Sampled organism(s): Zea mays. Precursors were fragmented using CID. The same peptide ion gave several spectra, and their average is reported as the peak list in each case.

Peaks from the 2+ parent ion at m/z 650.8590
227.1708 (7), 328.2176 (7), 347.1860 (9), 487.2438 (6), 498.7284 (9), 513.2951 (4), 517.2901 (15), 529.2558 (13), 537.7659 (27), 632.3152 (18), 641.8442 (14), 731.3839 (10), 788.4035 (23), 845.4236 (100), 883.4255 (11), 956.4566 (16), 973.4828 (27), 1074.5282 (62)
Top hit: LITQGGVDGIAEK 99%
Formula: C56H97N15O20 | Order not shown by the fragments: G9-I10, A11-K13
Labelled peaks:
347.1860: y3
517.2901: y5
632.3152: y6
731.3839: y7
788.4035: y8
845.4236: y9
973.4828: y10
487.2438: y10^2+
1074.5282: y11
537.7659: y11^2+
227.1708: b2
328.2176: b3
513.2951: b5
956.4566: y10-NH3
529.2558: y11-NH3^2+
641.8442: precursor-H2O^2+